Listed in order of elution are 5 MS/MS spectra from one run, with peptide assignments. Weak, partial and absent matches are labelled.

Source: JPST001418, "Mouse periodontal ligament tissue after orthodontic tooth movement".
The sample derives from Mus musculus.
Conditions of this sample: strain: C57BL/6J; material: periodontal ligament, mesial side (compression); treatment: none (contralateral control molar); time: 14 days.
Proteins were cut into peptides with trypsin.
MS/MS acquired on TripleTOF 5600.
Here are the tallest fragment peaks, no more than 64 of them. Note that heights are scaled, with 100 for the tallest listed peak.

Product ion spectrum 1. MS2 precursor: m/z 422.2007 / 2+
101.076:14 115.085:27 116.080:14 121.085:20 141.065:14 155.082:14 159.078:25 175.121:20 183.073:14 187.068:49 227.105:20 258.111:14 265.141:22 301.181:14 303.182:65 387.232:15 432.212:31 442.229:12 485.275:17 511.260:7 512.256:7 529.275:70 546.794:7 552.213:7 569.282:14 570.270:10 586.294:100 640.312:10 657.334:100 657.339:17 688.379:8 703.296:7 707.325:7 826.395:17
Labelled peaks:
m/z 175.121: y1
m/z 258.111: b2
m/z 265.141: y4^2+
m/z 432.212: y3
m/z 511.260: y4-H2O
m/z 512.256: y4-NH3
m/z 529.275: y4
m/z 586.294: y5
Putative peptide: EQGPQER (confidence 25%); or GEAGPEQR (confidence 20%); or GAEGPEQR (confidence 10%)

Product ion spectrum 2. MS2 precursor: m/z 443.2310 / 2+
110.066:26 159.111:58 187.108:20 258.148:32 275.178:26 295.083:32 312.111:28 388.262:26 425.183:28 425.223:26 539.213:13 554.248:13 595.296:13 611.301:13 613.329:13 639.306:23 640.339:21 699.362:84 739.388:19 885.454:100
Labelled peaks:
m/z 159.111: a2
m/z 187.108: b2
m/z 258.148: y2-NH3
m/z 388.262: y3
m/z 611.301: b5
m/z 699.362: y5
Putative peptide: SVC[+71.0371]HLQK (confidence 80%)

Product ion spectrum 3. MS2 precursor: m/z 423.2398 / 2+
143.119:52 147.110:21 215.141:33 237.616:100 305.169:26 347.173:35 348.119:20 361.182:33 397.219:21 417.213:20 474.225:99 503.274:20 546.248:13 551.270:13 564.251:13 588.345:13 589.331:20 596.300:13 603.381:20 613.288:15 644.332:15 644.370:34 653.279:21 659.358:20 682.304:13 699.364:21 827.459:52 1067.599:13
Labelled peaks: nothing assigned
Putative peptide: unassigned

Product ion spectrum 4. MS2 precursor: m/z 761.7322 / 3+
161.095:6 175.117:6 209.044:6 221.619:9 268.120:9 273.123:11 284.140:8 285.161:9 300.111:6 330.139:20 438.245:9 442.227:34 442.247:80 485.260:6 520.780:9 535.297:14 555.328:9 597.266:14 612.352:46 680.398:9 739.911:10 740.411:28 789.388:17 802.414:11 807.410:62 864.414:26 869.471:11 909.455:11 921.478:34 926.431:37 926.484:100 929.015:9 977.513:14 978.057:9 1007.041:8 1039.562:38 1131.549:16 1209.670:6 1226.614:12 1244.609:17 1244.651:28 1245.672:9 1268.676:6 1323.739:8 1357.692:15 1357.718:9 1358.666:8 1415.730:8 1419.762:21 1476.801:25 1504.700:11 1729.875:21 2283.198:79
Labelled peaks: nothing assigned
Putative peptide: none found

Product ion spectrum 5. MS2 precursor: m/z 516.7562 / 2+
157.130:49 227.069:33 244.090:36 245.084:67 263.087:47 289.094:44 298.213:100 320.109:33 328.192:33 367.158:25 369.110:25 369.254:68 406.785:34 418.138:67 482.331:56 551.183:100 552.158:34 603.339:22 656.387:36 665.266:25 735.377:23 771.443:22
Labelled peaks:
m/z 263.087: y2
m/z 298.213: b3
m/z 320.109: y3
m/z 369.254: b4
m/z 418.138: internal C[+71.0371]GGE
m/z 482.331: b5
m/z 551.183: y5
m/z 656.387: b6
Putative peptide: ALLALC[+71.0371]GGED (confidence 90%)